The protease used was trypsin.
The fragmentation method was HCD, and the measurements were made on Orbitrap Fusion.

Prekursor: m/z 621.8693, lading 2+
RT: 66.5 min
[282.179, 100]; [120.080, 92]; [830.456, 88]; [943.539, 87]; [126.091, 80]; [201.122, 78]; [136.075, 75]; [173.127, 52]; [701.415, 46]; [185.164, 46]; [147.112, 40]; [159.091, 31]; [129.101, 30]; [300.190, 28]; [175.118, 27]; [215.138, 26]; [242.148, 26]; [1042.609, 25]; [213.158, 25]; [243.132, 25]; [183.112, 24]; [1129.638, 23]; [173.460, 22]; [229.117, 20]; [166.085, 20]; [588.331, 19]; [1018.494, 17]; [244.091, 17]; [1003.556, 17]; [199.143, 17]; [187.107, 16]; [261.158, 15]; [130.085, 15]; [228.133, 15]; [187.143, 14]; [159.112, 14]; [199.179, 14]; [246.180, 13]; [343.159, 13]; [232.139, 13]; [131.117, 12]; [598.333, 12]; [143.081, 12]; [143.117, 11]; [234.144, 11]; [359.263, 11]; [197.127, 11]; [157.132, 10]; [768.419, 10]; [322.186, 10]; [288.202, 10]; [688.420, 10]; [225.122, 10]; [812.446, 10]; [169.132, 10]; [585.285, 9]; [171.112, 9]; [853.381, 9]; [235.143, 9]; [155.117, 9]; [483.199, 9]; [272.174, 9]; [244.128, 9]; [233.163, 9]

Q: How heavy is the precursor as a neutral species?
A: 1241.724 Da. Working: subtract the proton mass 1.00728 from the m/z, then multiply by 2.

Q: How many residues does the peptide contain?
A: It contains 11 residues.

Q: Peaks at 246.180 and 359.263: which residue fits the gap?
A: Observed 113.083, residue mass 113.084, matched to leucine or isoleucine (L/I).

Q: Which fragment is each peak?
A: 147.11 y1; 246.18 y2; 359.26 y3; 588.33 y5; 701.42 y6; 830.46 y7; 943.54 y8; 1042.61 y9; 1129.64 y10; 201.12 b2; 300.19 b3; 129.10 y1-H2O; 130.09 y1-NH3; 812.45 y7-H2O; 183.11 b2-H2O; 282.18 b3-H2O; 173.13 a2; 159.11 int SV-CO; 185.16 int VL-CO; 187.11 int SV; 213.16 int VL; 215.14 int LE-CO; 225.12 int LE-H2O; 228.13 int LN; 229.12 int DL; 243.13 int LE; 343.16 int LND

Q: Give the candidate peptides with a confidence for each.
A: LSVLELNDLVK
P(correct): 99%